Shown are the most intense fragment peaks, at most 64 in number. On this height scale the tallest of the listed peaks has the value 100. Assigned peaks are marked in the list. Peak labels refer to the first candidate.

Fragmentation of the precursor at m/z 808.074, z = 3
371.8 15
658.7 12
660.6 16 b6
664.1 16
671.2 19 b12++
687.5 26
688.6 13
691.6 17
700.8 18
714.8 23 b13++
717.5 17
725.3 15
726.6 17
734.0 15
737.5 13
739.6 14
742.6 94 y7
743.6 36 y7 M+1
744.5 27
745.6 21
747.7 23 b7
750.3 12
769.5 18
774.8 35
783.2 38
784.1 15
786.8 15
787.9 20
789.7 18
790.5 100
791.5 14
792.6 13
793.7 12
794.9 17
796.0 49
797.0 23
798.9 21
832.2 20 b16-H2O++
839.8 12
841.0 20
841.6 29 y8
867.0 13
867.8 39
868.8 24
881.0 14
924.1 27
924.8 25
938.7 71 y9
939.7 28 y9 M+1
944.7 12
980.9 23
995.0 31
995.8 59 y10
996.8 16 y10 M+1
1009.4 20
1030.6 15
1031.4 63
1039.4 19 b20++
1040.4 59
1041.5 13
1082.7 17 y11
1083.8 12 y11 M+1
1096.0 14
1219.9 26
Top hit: KPEASFSDLFAFSGPVPEAVNGR
Certainty: 90%
Formula: C110H164N28O34
Matched intensity: 30%
Bonds covered: 8 of 22
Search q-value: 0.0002
Residues whose order the peaks leave open: K1-F6, D8-F12, P17-V20, N21-R23

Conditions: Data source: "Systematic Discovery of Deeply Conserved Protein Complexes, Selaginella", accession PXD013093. Taxonomy: Selaginella moellendorffii. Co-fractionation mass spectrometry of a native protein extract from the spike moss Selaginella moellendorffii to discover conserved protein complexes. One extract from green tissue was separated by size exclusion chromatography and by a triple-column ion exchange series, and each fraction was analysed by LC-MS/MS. Sample conditions: run type: fraction series; material: green tissue; extract: native protein extract, size exclusion chromatography; fraction: SEC fraction 06. For digestion, trypsin was used. Run on Orbitrap Fusion Lumos. MS2 resolution: low (0.5 m/z tolerance).